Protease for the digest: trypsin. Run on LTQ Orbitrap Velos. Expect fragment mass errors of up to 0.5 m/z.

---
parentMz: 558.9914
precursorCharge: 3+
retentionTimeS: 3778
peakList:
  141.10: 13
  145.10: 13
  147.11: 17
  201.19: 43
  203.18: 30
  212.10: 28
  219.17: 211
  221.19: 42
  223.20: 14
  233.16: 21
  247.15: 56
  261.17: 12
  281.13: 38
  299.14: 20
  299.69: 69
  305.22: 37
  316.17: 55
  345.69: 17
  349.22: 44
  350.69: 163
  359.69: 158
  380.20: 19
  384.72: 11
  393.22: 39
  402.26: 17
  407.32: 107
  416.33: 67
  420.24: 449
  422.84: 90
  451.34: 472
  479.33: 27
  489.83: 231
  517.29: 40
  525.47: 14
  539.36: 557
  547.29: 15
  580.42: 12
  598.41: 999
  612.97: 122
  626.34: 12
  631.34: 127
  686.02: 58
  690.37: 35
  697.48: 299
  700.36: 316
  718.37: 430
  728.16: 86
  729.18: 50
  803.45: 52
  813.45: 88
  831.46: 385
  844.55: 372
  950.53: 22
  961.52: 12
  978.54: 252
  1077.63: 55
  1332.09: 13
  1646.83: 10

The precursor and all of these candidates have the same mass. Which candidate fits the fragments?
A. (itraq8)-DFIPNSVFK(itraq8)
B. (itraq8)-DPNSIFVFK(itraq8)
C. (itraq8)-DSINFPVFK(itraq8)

The answer is B. Per candidate, the matched b and y ions number 9 for A, 15 for B and 8 for C.

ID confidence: very high
Annotated peaks: 598.41: y(2); 539.36: b(7)++; 451.34: y(1); 420.24: b(1); 718.37: b(4); 831.46: b(5); 844.55: y(4); 700.36: b(4)-H2O; 697.48: y(3); 978.54: b(6); 489.83: b(6)++; 350.69: b(4)-H2O++; 359.69: b(4)++; 631.34: b(3); 612.97: b(8)++; 407.32: b(5)-H2O++; 422.84: y(4)++; 813.45: b(5)-H2O; 299.69: y(2)++; 416.33: b(5)++; 316.17: b(3)++; 1077.63: b(7); 803.45: a(5); 349.22: y(3)++; 517.29: b(2); 690.37: a(4); 479.33: y(5)++; 950.53: a(6)